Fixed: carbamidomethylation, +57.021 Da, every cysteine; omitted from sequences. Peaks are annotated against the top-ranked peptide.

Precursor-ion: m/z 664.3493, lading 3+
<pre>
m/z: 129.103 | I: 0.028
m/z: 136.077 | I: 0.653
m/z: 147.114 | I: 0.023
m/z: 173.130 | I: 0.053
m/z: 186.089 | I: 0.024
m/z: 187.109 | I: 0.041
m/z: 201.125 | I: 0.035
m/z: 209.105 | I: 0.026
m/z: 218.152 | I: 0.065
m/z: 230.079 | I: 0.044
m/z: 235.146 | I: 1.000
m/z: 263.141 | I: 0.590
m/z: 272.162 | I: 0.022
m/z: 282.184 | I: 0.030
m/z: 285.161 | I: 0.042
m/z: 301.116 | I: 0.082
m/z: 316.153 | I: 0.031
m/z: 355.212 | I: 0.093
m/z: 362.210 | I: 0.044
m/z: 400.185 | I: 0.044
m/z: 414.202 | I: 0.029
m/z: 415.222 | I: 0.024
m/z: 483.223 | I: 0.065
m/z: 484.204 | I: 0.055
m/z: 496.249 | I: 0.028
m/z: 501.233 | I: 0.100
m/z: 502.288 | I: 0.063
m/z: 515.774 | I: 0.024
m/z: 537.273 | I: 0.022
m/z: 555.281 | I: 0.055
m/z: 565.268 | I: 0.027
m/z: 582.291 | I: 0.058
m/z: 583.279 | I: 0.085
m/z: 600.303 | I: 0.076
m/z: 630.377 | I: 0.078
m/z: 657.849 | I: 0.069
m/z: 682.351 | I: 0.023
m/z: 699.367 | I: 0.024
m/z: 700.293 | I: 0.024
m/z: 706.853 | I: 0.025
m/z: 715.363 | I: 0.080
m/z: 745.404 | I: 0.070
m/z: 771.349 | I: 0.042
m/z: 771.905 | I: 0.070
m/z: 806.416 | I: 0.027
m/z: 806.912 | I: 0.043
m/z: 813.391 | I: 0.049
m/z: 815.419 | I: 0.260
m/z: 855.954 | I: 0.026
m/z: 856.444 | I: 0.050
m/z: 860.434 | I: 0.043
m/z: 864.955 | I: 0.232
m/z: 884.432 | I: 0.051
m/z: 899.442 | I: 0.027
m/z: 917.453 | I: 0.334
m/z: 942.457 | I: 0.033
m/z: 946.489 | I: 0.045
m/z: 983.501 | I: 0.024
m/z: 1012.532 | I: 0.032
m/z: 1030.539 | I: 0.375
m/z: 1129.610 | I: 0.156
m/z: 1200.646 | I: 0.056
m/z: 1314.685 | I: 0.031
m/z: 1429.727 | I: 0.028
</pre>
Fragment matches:
| m/z | ion |
|---|---|
| 147.114 | y1 |
| 218.152 | y2 |
| 355.212 | y3 |
| 630.377 | y5 |
| 745.404 | y6 |
| 860.434 | y7 |
| 917.453 | y8 |
| 1030.539 | y9 |
| 515.774 | y9²⁺ |
| 1129.610 | y10 |
| 1200.646 | y11 |
| 1314.685 | y12 |
| 657.849 | y12²⁺ |
| 1429.727 | y13 |
| 715.363 | y13²⁺ |
| 771.905 | y14²⁺ |
| 815.419 | y15²⁺ |
| 864.955 | y16²⁺ |
| 946.489 | y17²⁺ |
| 263.141 | b2 |
| 362.210 | b3 |
| 129.103 | y1-H2O |
| 201.125 | y2-NH3 |
| 899.442 | y8-H2O |
| 1012.532 | y9-H2O |
| 706.853 | y13-NH3²⁺ |
| 806.416 | y15-H2O²⁺ |
| 806.912 | y15-NH3²⁺ |
| 855.954 | y16-H2O²⁺ |
| 856.444 | y16-NH3²⁺ |
| 235.146 | a2 |
| 186.089 | int NA |
| 187.109 | int VS |
| 209.105 | int HA |
| 230.079 | int DN |
| 301.116 | int DNA |
| 316.153 | int SLD |
| 400.185 | int DNAV |
| 414.202 | int LDNA |
| 415.222 | int VSLD |
| 136.077 | immonium Y |
Best match: VYVSLDNAVLGDDKFHAK - firm
Formula: C90H139N23O28; Precursor mass error: +5.1 ppm; Share of listed intensity explained: 83%; Bond coverage: 16 of 17; Protein match: Transferrin receptor protein 2 (TFR2, Q9UP52); Protein's organism: Homo sapiens; Residues the ladder does not order: K14-F15

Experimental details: The analysed material came from Homo sapiens. Acquired with HCD fragmentation.